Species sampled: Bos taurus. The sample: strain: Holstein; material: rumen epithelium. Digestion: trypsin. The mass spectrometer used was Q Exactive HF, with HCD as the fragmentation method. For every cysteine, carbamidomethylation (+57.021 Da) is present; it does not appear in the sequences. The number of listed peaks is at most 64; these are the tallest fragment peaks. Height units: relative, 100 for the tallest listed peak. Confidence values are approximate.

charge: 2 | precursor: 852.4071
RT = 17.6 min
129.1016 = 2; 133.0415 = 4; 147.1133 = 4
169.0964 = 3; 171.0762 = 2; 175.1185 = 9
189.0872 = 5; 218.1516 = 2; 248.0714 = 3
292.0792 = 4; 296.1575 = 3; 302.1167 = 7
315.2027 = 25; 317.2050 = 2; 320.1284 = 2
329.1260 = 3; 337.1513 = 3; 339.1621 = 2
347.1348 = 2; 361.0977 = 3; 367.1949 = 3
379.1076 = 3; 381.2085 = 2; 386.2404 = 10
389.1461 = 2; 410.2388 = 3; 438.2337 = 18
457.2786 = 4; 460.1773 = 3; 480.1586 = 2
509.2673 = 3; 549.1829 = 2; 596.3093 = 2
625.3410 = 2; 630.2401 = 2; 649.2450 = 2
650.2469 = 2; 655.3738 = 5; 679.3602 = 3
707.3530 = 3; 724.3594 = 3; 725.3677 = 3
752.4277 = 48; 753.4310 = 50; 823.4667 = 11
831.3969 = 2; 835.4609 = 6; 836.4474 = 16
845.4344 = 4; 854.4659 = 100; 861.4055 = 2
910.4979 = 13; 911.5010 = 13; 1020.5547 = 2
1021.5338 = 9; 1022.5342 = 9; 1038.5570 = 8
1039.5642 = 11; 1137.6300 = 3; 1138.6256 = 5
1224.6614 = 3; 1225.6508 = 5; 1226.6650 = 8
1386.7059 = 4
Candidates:
* TSMCSVQSAPPTAAPAK (prob. 0.99)
Mods: only the fixed ones
Calculated monoisotopic mass: 1702.8018 Da
Explained intensity: 43%
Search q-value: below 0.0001
Order not fixed by the main ion series: T1-S2, P11-T12
Identified fragments:
| m/z | ion |
|---|---|
| 129.1016 | y1-H2O |
| 133.0415 | immonium C(cam) |
| 147.1133 | y1 |
| 171.0762 | b2-H2O |
| 189.0872 | b2 |
| 218.1516 | y2 |
| 302.1167 | b3-H2O |
| 315.2027 | y3 |
| 320.1284 | b3 |
| 367.1949 | int APPT |
| 386.2404 | y4 |
| 438.2337 | int PPTAA |
| 457.2786 | y5 |
| 480.1586 | b4 |
| 549.1829 | b5-H2O |
| 655.3738 | y7 |
| 752.4277 | y8 |
| 823.4667 | y9 |
| 910.4979 | y10 |
| 911.5010 | y10 isotope |
| 1020.5547 | y11-H2O |
| 1021.5338 | y11-NH3 |
| 1022.5342 | y11-NH3 isotope |
| 1038.5570 | y11 |
| 1137.6300 | y12 |
| 1224.6614 | y13 |